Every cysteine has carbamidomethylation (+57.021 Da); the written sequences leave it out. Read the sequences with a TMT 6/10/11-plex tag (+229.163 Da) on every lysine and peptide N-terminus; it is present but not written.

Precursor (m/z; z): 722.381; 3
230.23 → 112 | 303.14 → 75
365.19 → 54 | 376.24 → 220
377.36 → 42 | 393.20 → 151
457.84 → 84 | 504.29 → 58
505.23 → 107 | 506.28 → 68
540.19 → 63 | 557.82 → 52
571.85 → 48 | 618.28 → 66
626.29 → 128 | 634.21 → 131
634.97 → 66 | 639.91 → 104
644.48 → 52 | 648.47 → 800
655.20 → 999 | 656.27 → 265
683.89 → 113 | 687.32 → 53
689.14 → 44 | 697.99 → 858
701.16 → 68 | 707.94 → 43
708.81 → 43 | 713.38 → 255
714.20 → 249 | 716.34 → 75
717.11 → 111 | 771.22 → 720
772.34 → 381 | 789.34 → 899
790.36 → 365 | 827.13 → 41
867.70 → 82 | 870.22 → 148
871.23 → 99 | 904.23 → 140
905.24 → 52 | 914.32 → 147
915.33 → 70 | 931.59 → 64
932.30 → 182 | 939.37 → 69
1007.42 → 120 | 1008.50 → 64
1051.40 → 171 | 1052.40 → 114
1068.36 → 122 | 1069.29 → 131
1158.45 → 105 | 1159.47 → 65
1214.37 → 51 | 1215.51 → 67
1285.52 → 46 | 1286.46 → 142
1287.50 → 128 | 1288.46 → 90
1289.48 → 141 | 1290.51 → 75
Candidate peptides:
  IQTNNNPFHVPIEEQR - fairly high
Formula: C92[13C]4H150N27[15N]O29; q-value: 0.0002; Observed mass: 2164.121 Da; Order taken from the database: I1-N6, P7-F8, P11-E13, Q15-R16
What each peak is:
697.99 b10^2
648.47 b9^2
771.22 y6
772.34 y6 13C
932.30 b14^2
870.22 y7
914.32 b6
626.29 y10^2
1007.42 y8
1158.45 b8
871.23 y7 13C
457.84 b6^2
867.70 b13^2
303.14 y2
716.34 prec-H2O^3
915.33 b6 13C
1159.47 b8 13C
1008.50 y8 13C
504.29 y8^2

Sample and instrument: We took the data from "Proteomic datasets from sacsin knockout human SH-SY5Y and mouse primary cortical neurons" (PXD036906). Biological source: Mus musculus. The study asks how loss of sacsin, the protein mutated in the inherited cerebellar ataxia ARSACS, causes cellular deficits. Sacsin knockout and wild type human SH-SY5Y cells and mouse primary cortical neurons were profiled by proteome, phosphoproteome, kinome and surfaceome analyses. The single run here is a TMT-multiplexed primary neuron proteome search result that combines both genotypes. Digestion of the proteins employed trypsin. The technique used to fragment the peptides was CID. The fragment scans are low resolution (about ±0.5 m/z).